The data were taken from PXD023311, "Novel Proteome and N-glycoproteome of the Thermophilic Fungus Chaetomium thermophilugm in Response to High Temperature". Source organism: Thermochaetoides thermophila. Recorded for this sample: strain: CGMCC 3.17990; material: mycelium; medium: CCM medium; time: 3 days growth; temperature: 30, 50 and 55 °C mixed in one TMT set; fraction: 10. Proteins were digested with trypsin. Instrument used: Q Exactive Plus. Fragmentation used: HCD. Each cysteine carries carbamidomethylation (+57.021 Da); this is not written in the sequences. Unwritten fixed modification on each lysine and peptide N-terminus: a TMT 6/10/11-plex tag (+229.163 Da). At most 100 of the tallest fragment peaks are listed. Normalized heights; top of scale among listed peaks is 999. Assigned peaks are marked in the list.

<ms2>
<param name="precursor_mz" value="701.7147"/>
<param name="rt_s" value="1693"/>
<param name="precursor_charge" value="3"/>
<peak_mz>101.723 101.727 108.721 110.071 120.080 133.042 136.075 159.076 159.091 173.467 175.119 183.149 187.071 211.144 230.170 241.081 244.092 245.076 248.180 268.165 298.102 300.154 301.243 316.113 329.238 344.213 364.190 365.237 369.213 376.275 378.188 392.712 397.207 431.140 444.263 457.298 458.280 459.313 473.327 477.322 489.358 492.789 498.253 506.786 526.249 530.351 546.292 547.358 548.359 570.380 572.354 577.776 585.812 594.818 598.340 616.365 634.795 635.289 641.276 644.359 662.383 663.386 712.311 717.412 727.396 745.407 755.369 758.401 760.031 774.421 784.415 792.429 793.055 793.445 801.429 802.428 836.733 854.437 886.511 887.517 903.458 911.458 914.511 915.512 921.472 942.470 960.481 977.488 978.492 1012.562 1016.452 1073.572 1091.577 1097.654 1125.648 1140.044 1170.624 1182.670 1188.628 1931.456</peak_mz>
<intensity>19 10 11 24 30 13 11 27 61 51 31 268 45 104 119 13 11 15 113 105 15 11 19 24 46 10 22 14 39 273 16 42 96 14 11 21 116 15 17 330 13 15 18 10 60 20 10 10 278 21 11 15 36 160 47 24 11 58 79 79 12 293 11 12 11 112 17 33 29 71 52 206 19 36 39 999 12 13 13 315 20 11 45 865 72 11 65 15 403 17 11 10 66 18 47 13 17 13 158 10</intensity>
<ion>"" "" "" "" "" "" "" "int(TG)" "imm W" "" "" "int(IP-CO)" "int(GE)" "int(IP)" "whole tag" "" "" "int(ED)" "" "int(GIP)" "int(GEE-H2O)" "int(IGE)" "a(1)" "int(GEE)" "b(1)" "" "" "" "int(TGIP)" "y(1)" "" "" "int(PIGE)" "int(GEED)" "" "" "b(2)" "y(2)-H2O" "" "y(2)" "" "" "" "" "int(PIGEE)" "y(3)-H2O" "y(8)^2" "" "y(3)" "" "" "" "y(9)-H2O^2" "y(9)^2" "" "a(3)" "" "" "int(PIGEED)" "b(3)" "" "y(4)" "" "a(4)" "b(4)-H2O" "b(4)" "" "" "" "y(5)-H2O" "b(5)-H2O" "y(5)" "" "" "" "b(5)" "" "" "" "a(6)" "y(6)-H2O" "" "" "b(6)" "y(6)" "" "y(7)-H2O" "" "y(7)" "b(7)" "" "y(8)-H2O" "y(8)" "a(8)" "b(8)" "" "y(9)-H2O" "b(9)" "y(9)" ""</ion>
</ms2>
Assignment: VEWTGIPIGEEDATK (confidence 99%)
Modifications: only the fixed ones
Calculated monoisotopic mass: 2102.1301 Da
Mass error: -3.7 ppm
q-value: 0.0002
Protein match: Putative chaperone binding protein (CTHT_0043630, G0S8W2)
Residues: 296-310
Protein's organism: Chaetomium thermophilum
Neutral mass: 2102.122 Da
Residues the ladder does not order: none